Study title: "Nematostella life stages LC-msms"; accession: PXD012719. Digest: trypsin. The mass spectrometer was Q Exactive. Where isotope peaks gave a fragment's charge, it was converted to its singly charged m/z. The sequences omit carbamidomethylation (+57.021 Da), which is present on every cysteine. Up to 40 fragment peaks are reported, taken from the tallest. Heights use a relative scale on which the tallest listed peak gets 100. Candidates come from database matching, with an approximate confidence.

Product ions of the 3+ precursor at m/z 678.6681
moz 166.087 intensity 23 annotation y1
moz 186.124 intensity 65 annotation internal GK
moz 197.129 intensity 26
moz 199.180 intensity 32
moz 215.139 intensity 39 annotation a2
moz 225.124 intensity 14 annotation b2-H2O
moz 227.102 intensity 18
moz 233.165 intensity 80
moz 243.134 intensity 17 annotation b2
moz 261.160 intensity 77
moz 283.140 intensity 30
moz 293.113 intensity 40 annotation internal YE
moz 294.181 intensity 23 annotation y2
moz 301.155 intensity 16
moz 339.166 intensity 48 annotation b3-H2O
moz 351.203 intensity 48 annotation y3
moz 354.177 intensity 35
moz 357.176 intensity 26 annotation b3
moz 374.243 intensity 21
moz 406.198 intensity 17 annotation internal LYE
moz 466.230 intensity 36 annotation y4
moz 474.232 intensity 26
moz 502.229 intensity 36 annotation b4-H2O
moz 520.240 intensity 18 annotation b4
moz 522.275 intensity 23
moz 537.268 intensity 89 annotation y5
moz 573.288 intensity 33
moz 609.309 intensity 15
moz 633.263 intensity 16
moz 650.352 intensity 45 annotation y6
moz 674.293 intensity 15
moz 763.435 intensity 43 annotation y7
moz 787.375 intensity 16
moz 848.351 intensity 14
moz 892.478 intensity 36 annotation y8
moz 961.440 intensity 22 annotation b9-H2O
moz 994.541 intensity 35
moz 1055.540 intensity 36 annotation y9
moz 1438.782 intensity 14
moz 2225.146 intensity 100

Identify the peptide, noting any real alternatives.
EINYMAGSLYELIADGKF
Match confidence: firm

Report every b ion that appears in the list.
b2, b3 and b4.

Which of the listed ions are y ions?
y1, y2, y3, y4, y5, y6, y7, y8 and y9.